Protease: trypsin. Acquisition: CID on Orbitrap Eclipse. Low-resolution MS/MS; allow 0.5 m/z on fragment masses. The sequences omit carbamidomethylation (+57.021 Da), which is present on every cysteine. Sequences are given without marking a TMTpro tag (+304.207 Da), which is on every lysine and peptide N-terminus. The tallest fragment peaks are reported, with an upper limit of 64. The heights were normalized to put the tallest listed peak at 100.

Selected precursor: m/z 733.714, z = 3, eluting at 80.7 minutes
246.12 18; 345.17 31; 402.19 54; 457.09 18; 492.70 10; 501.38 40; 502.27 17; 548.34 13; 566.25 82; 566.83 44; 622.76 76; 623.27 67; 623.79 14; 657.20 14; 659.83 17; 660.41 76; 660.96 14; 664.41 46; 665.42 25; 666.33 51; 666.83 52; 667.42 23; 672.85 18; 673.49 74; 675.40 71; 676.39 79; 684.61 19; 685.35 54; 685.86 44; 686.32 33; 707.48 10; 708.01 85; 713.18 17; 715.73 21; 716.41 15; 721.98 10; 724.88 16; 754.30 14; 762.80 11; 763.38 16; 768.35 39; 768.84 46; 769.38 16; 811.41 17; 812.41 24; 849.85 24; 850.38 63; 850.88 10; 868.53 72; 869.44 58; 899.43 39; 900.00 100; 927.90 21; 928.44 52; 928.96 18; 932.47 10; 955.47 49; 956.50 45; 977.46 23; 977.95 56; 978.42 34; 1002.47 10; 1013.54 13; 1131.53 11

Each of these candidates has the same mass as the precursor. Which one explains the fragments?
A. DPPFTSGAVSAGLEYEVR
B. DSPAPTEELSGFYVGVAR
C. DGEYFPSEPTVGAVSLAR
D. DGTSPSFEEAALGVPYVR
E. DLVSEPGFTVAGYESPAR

(B)

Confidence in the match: 0.99
Fragment assignments:
622.76  b9^2+
868.53  y8
675.40  b4
977.95  b16^2+
402.19  y4
666.83  b10^2+
928.44  b15^2+
955.47  y9
664.41  y6
768.84  b12^2+
685.86  b11-H2O^2+
501.38  y5
899.43  b14^2+
345.17  y3
665.42  y6 isotope
849.85  b13^2+
246.12  y2
502.27  y5 isotope
811.41  y7
763.38  y14^2+
1131.53  b8
1002.47  b7